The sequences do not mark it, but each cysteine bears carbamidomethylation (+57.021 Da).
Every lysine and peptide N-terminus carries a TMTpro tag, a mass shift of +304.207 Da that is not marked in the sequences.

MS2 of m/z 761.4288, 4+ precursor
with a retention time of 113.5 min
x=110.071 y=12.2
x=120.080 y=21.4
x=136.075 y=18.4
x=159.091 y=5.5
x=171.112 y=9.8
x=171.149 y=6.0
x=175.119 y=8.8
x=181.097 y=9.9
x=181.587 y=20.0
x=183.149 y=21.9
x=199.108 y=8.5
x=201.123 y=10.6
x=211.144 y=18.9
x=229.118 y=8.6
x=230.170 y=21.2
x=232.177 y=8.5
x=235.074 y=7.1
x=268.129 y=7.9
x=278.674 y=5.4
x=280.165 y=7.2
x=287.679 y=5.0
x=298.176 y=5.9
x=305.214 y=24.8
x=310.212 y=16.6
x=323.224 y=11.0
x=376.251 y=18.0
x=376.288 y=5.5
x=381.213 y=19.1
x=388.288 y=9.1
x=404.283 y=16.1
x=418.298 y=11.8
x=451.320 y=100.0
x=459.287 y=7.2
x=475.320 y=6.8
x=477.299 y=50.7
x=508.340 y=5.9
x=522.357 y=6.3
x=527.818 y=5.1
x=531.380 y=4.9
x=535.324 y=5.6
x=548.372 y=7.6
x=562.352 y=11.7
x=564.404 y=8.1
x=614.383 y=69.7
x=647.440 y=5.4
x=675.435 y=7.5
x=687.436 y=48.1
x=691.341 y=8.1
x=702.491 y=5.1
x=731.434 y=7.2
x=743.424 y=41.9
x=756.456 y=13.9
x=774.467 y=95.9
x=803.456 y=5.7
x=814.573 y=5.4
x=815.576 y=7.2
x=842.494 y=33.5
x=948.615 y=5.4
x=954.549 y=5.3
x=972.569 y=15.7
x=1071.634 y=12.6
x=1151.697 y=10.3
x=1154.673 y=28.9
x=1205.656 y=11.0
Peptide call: ATPLSPTVTLSM(+15.99)SADVPLVVEYK
Posterior probability: 99%
Chemical formula: C125[13C]14H230N26[15N]4O42S
Calculated mass: 3041.6856 Da
Mass error: +0.2 ppm
Intensity explained: 69%
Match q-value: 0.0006
Protein match: Proliferating cell nuclear antigen (Pcna, P17918)
Protein positions: 218-240
Species: Mus musculus
Stretches of unproven order: P3-L4, P6-T7, T9-V16, P17-V19
Labelled peaks: [(136.08, "Y immonium"), (171.11, "internal TP-CO"), (181.10, "internal TP-H2O"), (183.15, "internal PL-CO"), (199.11, "internal TP"), (201.12, "internal LS"), (211.14, "internal PL"), (229.12, "internal VE"), (235.07, "internal SM(+15.99)"), (280.17, "internal PLS-H2O"), (298.18, "internal PLS"), (305.21, "intact tag"), (310.21, "internal VPL"), (376.25, "b1"), (451.32, "y1"), (459.29, "b2-H2O"), (477.30, "b2"), (614.38, "y2"), (687.44, "b4"), (743.42, "y3"), (756.46, "b5-H2O"), (774.47, "b5"), (842.49, "y4"), (954.55, "b7-H2O"), (972.57, "b7"), (1071.63, "b8"), (1151.70, "y7"), (1154.67, "b9-H2O")]

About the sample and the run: Species sampled: Mus musculus. Experimental condition: material: chondrocytes; extract: total protein (unenriched); fraction: 08. The digesting enzyme was trypsin. Instrument for these spectra: Orbitrap Fusion Lumos.